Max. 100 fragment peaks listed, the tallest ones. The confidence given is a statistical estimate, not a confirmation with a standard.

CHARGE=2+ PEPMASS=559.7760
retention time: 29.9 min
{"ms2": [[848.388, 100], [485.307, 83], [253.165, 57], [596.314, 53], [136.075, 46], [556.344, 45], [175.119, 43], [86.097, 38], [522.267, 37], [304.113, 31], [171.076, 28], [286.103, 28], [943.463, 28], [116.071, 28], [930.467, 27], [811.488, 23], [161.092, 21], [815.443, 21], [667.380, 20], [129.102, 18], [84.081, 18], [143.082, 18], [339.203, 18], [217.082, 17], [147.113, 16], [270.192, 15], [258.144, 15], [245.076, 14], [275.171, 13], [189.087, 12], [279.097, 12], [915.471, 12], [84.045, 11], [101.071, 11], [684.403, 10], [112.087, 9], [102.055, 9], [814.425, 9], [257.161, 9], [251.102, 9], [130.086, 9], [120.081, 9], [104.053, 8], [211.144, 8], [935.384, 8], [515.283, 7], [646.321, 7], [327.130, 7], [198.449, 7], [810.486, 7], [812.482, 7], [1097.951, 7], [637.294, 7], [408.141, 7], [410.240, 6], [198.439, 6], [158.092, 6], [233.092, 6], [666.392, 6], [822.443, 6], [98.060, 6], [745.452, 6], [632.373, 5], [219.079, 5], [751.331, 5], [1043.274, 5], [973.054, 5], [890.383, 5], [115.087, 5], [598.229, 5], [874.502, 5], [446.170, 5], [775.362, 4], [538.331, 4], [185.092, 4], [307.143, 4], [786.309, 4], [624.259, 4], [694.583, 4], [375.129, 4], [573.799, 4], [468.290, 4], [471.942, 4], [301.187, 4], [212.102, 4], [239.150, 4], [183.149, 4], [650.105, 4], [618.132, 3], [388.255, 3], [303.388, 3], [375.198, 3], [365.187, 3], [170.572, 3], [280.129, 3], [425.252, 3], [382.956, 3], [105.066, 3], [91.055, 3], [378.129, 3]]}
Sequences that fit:
1. STDMQAPLQK: 0.99
Calculated monoisotopic mass: 1117.5438 Da
Precursor mass error: -5.6 ppm
Backbone bonds with an ion: 8 of 9
Protein match: Dynein light chain (G4LY04)
Position in protein: 10-19
Protein's organism: Schistosoma mansoni
Assigned peaks:
- y1, 147.113
- y2, 275.171
- y3, 388.255
- y4, 485.307
- y5, 556.344
- y6, 684.403
- y7, 815.443
- y8, 930.467
- b2, 189.087
- b3, 304.113
- y1-H2O, 129.102
- y1-NH3, 130.086
- y2-H2O, 257.161
- y2-NH3, 258.144
- y6-NH3, 667.380
- b2-H2O, 171.076
- b3-H2O, 286.103
- a2, 161.092
- int PLQ, 339.203
- int QAPL, 410.240
- int DMQA, 446.170
- imm Q-NH3, 84.045
- imm K-NH3, 84.081
- imm L/I, 86.097
- imm Q, 101.071
- imm M, 104.053

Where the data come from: The sample under study is from Schistosoma mansoni. Conditions of this sample: material: esophageal fragment of adult worm; time: adult, 45 days after mouse infection. Protease for the digest: trypsin. The instrument in this experiment was Q Exactive HF.